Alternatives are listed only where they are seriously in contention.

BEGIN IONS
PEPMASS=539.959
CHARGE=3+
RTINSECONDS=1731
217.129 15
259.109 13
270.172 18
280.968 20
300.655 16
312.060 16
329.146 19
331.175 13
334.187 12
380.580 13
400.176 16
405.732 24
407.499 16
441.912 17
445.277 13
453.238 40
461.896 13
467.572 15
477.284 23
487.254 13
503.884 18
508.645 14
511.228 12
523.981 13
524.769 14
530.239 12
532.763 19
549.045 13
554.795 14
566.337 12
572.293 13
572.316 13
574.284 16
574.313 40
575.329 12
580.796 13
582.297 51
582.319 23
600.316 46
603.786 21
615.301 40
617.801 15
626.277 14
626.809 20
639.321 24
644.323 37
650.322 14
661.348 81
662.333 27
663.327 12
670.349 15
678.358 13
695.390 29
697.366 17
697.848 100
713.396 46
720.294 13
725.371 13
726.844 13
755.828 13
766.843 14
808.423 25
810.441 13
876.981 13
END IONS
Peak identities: 331.175 = y6(2+), 405.732 = b7(2+), 445.277 = y4, 453.238 = y8(2+), 572.316 = a5, 574.284 = internal PFSEI, 574.313 = y5, 582.297 = b5-H2O, 600.316 = b5, 644.323 = y6-NH3, 661.348 = y6, 670.349 = y12-H2O(2+), 695.390 = b6-H2O, 713.396 = b6, 808.423 = y7, 810.441 = b7
Peptide candidates:
* FITHTIPFSEINKA | 0.90
PTMs: none
Chemical formula: C76H116N18O21
Monoisotopic mass: 1616.8562 Da
Intensity explained: 37%
Bond coverage: 6 of 13

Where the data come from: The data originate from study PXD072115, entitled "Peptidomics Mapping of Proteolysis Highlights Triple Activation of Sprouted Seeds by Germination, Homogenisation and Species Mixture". For these measurements the instrument was timsTOF Pro.